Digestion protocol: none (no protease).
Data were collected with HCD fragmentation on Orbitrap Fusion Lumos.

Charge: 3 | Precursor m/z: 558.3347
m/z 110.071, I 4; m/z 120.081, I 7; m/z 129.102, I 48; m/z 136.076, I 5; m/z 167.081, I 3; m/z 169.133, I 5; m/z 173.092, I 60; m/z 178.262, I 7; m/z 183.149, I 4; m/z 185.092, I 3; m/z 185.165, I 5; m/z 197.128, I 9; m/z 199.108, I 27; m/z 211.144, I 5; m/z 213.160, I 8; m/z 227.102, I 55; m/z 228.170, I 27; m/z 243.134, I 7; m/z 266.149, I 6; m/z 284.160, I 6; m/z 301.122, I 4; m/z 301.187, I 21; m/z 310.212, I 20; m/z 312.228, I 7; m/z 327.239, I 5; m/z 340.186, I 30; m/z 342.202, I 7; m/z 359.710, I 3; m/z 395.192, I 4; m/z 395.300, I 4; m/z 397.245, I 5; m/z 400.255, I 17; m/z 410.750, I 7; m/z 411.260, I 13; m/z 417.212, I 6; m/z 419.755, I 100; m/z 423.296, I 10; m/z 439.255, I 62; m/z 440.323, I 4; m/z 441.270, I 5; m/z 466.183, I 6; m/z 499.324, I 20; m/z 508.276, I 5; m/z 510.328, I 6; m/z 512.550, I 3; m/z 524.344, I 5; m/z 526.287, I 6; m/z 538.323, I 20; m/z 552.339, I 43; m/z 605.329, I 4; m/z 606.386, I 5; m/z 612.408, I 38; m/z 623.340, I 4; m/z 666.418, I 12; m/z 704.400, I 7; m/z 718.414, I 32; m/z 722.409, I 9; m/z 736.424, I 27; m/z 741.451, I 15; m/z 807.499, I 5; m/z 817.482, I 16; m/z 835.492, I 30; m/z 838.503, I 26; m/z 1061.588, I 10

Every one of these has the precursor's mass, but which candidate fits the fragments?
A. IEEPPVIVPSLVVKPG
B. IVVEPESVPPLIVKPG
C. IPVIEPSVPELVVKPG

IPVIEPSVPELVVKPG, choice C.

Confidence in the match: near certain
Assigned peaks:
internal-PS-H2O: 167.081
internal-PV-CO: 169.133
y2: 173.092
a2: 183.149
internal-PS: 185.092
internal-VI-CO: 185.165
internal-PV: 197.128
internal-EP-CO: 199.108
b2: 211.144
internal-VI: 213.160
internal-EP: 227.102
internal-VK: 228.170
internal-IE: 243.134
y3-NH3: 284.160
y3: 301.187
b3: 310.212
internal-LVV: 312.228
internal-VVK: 327.239
internal-IEP: 340.186
internal-VIE: 342.202
a4: 395.300
y4: 400.255
y8-H2O^2+: 410.750
y8^2+: 419.755
b4: 423.296
internal-PVIE: 439.255
internal-LVVK: 440.323
internal-ELVV: 441.270
y5: 499.324
a5: 524.344
internal-PELVV: 538.323
b5: 552.339
y6: 612.408
internal-PVIEPS: 623.340
internal-PELVVK: 666.418
b7-H2O: 718.414
b7: 736.424
y7: 741.451
a8: 807.499
b8-H2O: 817.482
b8: 835.492
y8: 838.503
b10: 1061.588